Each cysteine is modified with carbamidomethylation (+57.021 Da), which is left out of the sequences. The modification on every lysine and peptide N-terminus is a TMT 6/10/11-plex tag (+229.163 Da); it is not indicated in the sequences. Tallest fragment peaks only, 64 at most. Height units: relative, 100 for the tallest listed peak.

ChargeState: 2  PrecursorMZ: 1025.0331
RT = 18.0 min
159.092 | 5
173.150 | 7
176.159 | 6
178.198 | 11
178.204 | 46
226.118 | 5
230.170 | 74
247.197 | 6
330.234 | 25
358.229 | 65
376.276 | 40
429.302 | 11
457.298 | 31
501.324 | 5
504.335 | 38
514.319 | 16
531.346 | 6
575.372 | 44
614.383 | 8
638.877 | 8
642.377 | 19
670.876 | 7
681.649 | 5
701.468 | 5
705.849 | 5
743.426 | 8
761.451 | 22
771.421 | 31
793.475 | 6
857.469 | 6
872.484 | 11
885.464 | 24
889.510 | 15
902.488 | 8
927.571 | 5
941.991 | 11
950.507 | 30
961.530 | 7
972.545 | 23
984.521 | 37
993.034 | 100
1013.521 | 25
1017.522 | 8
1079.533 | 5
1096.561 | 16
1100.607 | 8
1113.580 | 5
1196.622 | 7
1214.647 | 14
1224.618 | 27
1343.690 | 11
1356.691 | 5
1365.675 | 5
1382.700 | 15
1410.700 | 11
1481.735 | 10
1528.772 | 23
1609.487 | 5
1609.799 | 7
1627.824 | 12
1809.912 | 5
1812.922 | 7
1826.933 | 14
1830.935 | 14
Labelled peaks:
376.276	y1
504.335	y2
575.372	y3
761.451	y4
889.510	y5
358.229	b1
457.298	b2
514.319	b3
642.377	b4
771.421	b5
885.464	b6
1013.521	b7
872.484	y5-NH3
972.545	y6-CH4SO
1100.607	y7-CH4SO
1214.647	y8-CH4SO
1343.690	y9-CH4SO
1528.772	y11-CH4SO
1096.561	b8-CH4SO
1224.618	b9-CH4SO
1410.700	b10-CH4SO
1481.735	b11-CH4SO
1609.799	b12-CH4SO
330.234	a1
429.302	a2
614.383	a4
743.426	a5
857.469	a6
993.034	prec-CH4SO++
159.092	W immonium
230.170	tag ion
Peptide call: QVGQENQM[Oxidation]QWAQK, probability 99%
Mods: oxidation on M8
Molecular formula: C82[13C]8H143N23[15N]2O27S
Calculated monoisotopic mass: 2048.0515 Da
Precursor error: +0.1 ppm
Matched intensity: 70%
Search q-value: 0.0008
Protein match: Maleylacetoacetate isomerase (Gstz1, Q9WVL0)
Taxon: Mus musculus
Residues whose order the peaks leave open: none

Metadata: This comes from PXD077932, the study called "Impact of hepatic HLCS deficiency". organism=Mus musculus. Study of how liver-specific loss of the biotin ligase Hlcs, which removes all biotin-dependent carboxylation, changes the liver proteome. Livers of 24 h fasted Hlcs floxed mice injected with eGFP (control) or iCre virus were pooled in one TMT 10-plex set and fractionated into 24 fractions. Cleaved with trypsin. The instrument in this experiment was Orbitrap Fusion Lumos; ions were fragmented by HCD.